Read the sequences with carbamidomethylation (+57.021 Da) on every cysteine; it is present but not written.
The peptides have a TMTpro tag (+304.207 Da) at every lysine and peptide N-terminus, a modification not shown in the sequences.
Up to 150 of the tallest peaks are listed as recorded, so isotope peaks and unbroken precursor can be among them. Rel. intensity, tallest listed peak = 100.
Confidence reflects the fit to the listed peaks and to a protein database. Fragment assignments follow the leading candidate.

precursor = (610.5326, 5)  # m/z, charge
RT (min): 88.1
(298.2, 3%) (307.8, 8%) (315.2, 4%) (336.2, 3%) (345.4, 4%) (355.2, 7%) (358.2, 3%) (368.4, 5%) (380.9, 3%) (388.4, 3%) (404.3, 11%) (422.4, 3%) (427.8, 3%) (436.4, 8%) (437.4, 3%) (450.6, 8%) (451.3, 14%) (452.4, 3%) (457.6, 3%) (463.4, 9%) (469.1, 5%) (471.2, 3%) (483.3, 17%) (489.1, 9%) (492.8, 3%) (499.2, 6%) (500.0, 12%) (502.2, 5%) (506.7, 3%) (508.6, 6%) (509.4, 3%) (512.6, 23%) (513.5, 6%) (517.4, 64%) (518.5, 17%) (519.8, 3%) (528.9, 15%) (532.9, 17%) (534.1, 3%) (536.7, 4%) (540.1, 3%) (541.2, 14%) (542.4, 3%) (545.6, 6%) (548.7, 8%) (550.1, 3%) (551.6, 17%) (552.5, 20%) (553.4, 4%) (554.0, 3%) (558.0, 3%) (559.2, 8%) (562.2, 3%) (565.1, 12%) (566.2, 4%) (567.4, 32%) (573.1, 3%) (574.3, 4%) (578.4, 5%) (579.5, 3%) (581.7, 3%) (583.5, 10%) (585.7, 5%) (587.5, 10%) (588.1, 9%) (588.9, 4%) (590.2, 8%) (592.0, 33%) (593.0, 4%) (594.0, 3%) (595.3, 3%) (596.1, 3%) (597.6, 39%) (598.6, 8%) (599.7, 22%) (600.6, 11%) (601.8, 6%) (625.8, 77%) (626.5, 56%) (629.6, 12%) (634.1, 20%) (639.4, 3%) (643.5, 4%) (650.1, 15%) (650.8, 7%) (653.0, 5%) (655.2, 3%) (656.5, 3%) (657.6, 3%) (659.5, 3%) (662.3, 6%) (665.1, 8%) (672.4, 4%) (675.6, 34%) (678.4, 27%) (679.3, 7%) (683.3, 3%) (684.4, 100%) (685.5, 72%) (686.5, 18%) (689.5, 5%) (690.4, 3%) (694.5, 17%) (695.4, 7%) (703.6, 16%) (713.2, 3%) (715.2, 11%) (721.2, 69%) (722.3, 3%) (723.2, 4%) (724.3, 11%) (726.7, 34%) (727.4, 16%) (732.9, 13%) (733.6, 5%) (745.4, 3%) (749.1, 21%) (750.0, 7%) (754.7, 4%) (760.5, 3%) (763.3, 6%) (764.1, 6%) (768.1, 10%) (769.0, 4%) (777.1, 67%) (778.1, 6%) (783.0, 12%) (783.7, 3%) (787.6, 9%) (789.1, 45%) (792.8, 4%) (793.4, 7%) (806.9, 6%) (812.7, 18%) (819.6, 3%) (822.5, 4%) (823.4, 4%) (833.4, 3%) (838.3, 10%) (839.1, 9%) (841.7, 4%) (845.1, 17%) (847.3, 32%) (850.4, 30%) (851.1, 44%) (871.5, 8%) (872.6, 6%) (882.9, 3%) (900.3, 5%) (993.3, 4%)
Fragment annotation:
451.3  y1
552.5  y2
689.5  y3
760.5  y4
551.6  y7²⁺
732.9  y10²⁺
532.9  y11³⁺
847.3  y12²⁺
789.1  y17³⁺
812.7  y18³⁺
845.1  y19³⁺
404.3  b1
517.4  b2
871.5  b5
727.4  b10²⁺
684.4  y15³⁺ or y9²⁺
452.4  y1 iso1
518.5  b2 iso1
553.4  y2 iso1
690.4  y3 iso1
872.6  b5 iso1
Peptide: VLPAWQGYHPMPHEVEIAHTK (prob. 99%)
Calculated mass: 3047.6301 Da
Matched intensity: 24%
Backbone bonds with an ion: 13 of 20
From protein: CBP80/20-dependent translation initiation factor (CTIF, O43310)
Location: 164-184
Taxon: Homo sapiens
Precursor neutral mass: 3047.627 Da
Order not fixed by the main ion series: Q6-H9, P12-E14, V15-I17

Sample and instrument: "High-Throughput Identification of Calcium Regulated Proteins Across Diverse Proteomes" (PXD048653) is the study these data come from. The biological source of the sample is Homo sapiens. The sample was digested using trypsin. Which instrument and fragmentation? Orbitrap Eclipse and CID. Expect fragment mass errors of up to 0.5 m/z.